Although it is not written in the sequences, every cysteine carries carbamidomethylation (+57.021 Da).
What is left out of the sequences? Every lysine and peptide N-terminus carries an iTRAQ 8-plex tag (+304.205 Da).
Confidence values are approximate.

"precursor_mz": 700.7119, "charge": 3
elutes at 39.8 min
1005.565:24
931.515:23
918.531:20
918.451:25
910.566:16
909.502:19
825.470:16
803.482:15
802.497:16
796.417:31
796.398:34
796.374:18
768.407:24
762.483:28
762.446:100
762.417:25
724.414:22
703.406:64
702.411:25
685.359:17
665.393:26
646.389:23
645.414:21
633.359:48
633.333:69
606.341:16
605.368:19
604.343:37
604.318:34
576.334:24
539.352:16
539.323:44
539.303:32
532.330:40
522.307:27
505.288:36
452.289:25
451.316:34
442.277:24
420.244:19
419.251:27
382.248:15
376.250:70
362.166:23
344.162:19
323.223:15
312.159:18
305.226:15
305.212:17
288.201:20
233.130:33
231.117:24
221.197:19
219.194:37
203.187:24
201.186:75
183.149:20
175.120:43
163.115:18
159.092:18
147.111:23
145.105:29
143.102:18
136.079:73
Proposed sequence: AEQYLADSGVPYTIIR - near certain
Mods: only the fixed ones | Elemental formula: C88[13C]7H150N23[15N]O29 | Theoretical neutral mass: 2099.1206 Da | Bond coverage: 11 of 15 | Observed mass: 2099.114 Da | Order not shown by the fragments: A6-D7, G9-V10, Y12-I14
Fragment assignments: Y immonium = 136.079, y1 = 175.120, y2 = 288.201, whole tag = 305.212, internal-PYT = 362.166, b1 = 376.250, b2 = 505.288, a3 = 605.368, b3 = 633.359, y5 = 665.393, y6 = 762.446, b4 = 796.417, b5 = 909.502, y8 = 918.531, y9 = 1005.565

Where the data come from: Sample: Arachis hypogaea. Experimental condition: run type: fraction series; material: shell; extract: high-pH reversed-phase peptide fraction; itraq channels: mixed treatment conditions. The digestion used trypsin. What were the spectra measured on? TripleTOF 5600.